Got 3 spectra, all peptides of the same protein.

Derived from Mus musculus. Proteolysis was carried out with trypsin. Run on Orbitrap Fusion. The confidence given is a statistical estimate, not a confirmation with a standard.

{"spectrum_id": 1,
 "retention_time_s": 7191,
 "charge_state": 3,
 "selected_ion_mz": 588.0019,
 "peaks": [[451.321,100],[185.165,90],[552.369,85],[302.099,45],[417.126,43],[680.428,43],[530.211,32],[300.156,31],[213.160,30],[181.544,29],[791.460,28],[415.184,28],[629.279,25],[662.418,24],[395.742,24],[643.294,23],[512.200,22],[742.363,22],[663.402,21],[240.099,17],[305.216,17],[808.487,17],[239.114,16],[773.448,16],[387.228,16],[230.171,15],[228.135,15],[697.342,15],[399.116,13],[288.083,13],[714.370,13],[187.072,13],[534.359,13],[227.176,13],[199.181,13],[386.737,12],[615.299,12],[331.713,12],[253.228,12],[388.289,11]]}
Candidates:
1) VLDDGELLVQQTK[TMTpro], 99%
Ion assignments: 185.165 is a2; 187.072 is int GE; 199.181 is int LL-28; 213.160 is b2; 227.176 is int LL; 228.135 is int VQ; 288.083 is int DDG; 300.156 is int GEL; 302.099 is int DGE; 305.216 is whole tag; 331.713 is y3-18^2; 395.742 is y4-18^2; 415.184 is int DGEL; 417.126 is int DDGE; 451.321 is y1; 534.359 is y2-18; 552.369 is y2; 629.279 is b6; 662.418 is y3-18; 663.402 is y3-17; 680.428 is y3; 714.370 is a7; 742.363 is b7; 791.460 is y4-17; 808.487 is y4

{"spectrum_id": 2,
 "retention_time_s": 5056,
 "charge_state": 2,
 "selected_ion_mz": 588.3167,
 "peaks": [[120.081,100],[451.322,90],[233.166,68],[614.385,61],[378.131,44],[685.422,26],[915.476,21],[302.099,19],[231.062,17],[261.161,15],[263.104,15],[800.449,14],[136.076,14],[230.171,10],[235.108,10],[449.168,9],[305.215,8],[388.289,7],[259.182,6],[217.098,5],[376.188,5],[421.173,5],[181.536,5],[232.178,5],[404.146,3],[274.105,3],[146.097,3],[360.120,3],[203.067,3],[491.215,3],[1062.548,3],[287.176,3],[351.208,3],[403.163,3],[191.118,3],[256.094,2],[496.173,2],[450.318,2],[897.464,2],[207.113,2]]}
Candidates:
1) IFDDAYK[TMTpro], 99%
Ion assignments: 120.081 is F immonium; 136.076 is Y immonium; 203.067 is int DD-28; 207.113 is int AY-28; 231.062 is int DD; 233.166 is a2; 235.108 is int AY; 261.161 is b2; 263.104 is int FD; 302.099 is int DDA; 305.215 is whole tag; 376.188 is b3; 378.131 is int FDD; 449.168 is int FDDA; 451.322 is y1; 491.215 is b4; 614.385 is y2; 685.422 is y3; 800.449 is y4; 897.464 is y5-18; 915.476 is y5; 1062.548 is y6

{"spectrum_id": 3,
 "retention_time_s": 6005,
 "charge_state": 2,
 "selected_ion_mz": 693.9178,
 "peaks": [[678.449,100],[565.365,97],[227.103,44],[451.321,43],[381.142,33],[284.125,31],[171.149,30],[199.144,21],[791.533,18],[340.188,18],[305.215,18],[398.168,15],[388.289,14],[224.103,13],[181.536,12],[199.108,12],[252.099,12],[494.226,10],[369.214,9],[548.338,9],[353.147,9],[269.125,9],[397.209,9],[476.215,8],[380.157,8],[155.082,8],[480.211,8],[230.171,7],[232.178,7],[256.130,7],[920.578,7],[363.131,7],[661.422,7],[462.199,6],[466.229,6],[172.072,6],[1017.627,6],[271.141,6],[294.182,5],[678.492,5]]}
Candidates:
1) VVNGPEILNK[TMTpro], 99%
Ion assignments: 155.082 is int GP; 171.149 is a2; 172.072 is int NG; 199.108 is int PE-28; 199.144 is b2; 227.103 is int PE; 269.125 is int NGP; 271.141 is int VNG; 284.125 is int GPE; 305.215 is whole tag; 340.188 is int PEI; 397.209 is int GPEI; 398.168 is int NGPE; 451.321 is y1; 548.338 is y2-17; 565.365 is y2; 661.422 is y3-17; 678.449 is y3; 791.533 is y4; 920.578 is y5; 1017.627 is y6

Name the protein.
Vesicle-fusing ATPase (Nsf, P46460).

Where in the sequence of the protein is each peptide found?
VVNGPEILNK (284-293), VLDDGELLVQQTK (517-529), IFDDAYK (588-594).

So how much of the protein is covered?
In residues: 30 of 744, or 4%.